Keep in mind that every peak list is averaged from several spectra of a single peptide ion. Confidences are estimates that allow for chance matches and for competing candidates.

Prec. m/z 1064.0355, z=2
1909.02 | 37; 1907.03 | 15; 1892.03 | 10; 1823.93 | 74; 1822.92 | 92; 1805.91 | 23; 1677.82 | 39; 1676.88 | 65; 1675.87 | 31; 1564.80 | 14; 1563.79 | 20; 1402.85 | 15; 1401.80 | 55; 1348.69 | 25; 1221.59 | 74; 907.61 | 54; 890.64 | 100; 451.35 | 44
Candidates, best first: {"(itraq8)-FC(cam)DYTNDQTNLK(itraq8)": "99%"}
PTMs: an iTRAQ 8-plex tag on the N-terminus, carbamidomethylation on C2 and an iTRAQ 8-plex tag on K12; Molecular formula: C78[13C]14H143N23[15N]2O30S; Monoisotopic mass: 2126.0564 Da; Backbone bonds with an ion: 5 of 11; Protein: Thylakoid lumenal 17.4 kDa protein, chloroplastic (TL17, P81760)
Peak identities: 451.35 = y1, 890.64 = b4 or y5-17, 907.61 = y5, 1348.69 = b8, 1563.79 = b10, 1564.80 = b10 M+1, 1675.87 = y11, 1676.88 = b11, 1677.82 = b11 M+1

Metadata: Source species: Arabidopsis thaliana. Precursors were fragmented using CID. Fragment m/z values are accurate only to about 0.5.